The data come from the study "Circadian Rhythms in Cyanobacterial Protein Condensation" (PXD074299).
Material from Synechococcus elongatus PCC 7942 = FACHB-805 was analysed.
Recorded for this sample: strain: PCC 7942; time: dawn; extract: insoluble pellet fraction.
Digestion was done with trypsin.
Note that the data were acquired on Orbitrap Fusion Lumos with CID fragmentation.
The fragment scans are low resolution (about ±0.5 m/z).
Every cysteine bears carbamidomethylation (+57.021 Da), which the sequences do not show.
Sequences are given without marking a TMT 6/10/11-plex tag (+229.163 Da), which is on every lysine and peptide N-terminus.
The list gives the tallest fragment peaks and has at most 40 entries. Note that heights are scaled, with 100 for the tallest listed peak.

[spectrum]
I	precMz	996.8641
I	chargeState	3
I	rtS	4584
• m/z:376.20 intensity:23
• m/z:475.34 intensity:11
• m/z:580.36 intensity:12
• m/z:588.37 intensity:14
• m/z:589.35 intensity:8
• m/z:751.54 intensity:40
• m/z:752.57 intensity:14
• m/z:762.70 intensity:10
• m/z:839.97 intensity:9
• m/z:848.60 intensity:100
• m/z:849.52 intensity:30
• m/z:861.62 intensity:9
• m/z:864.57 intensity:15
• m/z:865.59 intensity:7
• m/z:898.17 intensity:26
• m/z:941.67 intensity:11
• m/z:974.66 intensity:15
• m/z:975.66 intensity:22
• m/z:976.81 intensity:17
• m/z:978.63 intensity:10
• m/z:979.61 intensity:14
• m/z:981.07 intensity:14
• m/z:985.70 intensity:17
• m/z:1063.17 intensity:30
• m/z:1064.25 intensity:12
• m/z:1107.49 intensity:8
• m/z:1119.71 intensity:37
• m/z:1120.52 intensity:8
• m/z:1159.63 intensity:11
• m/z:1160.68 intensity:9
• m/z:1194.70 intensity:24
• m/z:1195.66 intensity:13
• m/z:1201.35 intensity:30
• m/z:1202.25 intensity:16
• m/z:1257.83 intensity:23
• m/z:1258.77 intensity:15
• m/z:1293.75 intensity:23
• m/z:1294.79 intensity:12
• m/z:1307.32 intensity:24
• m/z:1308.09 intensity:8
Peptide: RQFAAGEAVYNSGDVSDQLYLVK (fairly confident)
PTMs: only the fixed ones | Molecular formula: C128[13C]8H212N32[15N]2O41 | Monoisotopic mass: 2987.5758 Da | Precursor error: -1.8 ppm | Matched intensity: 78% | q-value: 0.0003 | Source protein: Cyclic nucleotide-binding domain (cNMP-BD) protein (Synpcc7942_0235, Q31RQ2) | Protein positions: 4-26 | Protein's organism: Synechococcus elongatus | Observed mass: 2987.570 Da | Order not fixed by the main ion series: R1-V9, Y10-S12, G13-D14, D17-Q18
What each peak is: 848.60 b14^2+, 751.54 y4, 1119.71 b19^2+, 1063.17 b18^2+, 1201.35 b20^2+, 898.17 b15^2+, 1194.70 y8, 1307.32 b22^2+, 1257.83 b21^2+, 376.20 y1, 1293.75 y9, 975.66 y6-NH3, 976.81 y6-NH3 13C, 864.57 y5, 974.66 y6-H2O, 588.37 y3, 752.57 y4 13C, 1195.66 y8 13C, 1294.79 y9 13C, 580.36 b9^2+, 475.34 y2, 941.67 b16^2+, 1159.63 b9, 762.70 b12^2+, 1160.68 b9 13C, 1107.49 y7, 865.59 y5 13C